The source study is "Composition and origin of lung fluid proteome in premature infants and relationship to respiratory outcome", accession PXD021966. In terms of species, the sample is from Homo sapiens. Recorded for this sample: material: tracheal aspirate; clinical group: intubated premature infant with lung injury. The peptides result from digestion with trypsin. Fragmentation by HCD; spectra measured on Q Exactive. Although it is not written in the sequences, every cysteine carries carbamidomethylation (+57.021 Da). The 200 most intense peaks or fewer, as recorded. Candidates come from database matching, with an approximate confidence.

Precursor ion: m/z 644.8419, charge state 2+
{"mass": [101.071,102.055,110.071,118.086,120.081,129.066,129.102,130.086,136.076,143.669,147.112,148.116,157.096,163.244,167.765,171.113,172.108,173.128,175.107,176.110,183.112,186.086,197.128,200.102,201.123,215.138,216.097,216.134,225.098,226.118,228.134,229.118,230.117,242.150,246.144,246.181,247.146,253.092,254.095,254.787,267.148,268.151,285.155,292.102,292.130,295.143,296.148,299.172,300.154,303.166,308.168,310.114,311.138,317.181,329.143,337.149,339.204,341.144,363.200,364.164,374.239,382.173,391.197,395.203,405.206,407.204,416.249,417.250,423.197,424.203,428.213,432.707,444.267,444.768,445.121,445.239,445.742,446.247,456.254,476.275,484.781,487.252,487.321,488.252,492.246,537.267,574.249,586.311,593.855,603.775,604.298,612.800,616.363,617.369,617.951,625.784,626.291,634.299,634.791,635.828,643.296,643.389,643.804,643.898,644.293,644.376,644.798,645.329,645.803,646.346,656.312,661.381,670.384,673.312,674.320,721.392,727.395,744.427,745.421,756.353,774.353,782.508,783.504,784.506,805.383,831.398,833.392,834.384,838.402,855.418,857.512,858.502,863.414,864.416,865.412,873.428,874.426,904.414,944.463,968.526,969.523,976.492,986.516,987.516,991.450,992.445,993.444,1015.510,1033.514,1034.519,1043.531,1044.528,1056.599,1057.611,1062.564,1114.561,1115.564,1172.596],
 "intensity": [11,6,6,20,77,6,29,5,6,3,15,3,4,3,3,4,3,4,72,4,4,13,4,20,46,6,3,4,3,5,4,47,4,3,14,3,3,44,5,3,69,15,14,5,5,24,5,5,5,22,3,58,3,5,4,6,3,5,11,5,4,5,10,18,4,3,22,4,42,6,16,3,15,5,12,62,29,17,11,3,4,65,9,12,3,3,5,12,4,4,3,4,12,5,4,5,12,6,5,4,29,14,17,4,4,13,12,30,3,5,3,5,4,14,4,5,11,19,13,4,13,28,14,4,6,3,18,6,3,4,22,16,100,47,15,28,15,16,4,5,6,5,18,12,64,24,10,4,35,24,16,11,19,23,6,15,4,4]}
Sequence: SKDDQVTVIGAGV
Match probability: 99%
Modified residues: none
Chemical formula: C54H93N15O21
Monoisotopic mass: 1287.6670 Da
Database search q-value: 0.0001
From protein: Transketolase (TKT, P29401)
Organism: Homo sapiens
Termini: one end was not made by the enzyme
Order not fixed by the main ion series: S1-K2, D3-Q5
Ions assigned: 118.086: y1+ +V, 175.107: y2+ +G, 246.144: y3+ +A, 303.166: y4+ +G, 416.249: y5+ +I, 616.363: y7+ +TV, 216.134: b2+ +SK, 574.249: b5+ +DDQ, 673.312: b6+ +V, 774.353: b7+ +T, 873.428: b8+ +V, 986.516: b9+ +I, 1043.531: b10+ +G, 1114.561: b11+ +A, 157.096: y2-H2O+, 228.134: y3-H2O+, 285.155: y4-H2O+, 756.353: b7-H2O+, 855.418: b8-H2O+, 428.213: b8-H2O++, 635.828: prec-H2O++, 101.071: imm(Q), 176.110: y2+ 13C, 247.146: y3+ 13C, 417.250: y5+ 13C, 617.369: y7+ 13C, 674.320: b6+ 13C, 874.426: b8+ 13C, 987.516: b9+ 13C, 1044.528: b10+ 13C, 1115.564: b11+ 13C